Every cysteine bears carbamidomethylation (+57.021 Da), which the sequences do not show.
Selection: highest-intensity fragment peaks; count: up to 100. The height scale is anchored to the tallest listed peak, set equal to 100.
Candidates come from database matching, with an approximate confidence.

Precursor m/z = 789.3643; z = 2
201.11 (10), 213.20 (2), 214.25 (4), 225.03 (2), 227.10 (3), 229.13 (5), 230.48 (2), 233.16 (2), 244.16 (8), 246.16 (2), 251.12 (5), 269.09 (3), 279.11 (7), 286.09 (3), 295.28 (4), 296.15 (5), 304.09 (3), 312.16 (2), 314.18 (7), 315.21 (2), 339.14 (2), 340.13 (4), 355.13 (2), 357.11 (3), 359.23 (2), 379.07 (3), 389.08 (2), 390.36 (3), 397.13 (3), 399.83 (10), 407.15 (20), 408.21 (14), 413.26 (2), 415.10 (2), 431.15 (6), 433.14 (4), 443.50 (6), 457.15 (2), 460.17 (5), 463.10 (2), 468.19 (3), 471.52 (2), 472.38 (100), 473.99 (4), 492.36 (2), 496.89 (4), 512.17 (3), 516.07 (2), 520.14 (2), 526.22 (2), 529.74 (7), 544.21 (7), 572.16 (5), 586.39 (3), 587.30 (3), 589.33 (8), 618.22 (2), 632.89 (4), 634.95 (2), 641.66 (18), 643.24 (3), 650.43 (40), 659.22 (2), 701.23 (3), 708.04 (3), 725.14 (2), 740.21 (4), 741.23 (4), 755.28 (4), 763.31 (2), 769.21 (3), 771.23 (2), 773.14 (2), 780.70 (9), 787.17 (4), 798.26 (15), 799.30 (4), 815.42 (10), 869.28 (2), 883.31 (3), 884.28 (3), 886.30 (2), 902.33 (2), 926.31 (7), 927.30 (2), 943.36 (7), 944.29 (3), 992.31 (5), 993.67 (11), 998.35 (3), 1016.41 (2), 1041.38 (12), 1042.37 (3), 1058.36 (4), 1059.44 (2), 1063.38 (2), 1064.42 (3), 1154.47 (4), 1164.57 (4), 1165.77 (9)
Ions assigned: 304.09 y2 | 460.17 y3 | 589.33 y4 | 815.42 y6 | 472.38 y8++ | 650.43 y11++ | 279.11 b2 | 407.15 b3 | 763.31 b7 | 1041.38 y9-NH3 | 251.12 a2 | 379.07 a3 | 780.70 precursor-H2O++ | 1042.37 y9-NH3 isotope
Proposed sequence: YDQIDGAPEERER - confident
Elemental formula: C65H100N20O26
Explained intensity: 40%
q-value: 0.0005
Protein's organism: Bacillus subtilis
Neutral mass: 1576.714 Da
Cleavage: one end was not made by the enzyme
Residues the ladder does not order: Y1-D2, I4-D5, G6-A7, P8-E9, E12-R13

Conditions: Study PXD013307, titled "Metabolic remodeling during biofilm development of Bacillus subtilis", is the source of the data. This one is from Bacillus subtilis subsp. subtilis NCIB 3610 = ATCC 6051 = DSM 10. Sample conditions: strain: NCIB 3610; material: pellicle biofilm cells; time: 32 h. Digestion: trypsin. Fragmentation: HCD. Expect fragment mass errors of up to 0.5 m/z.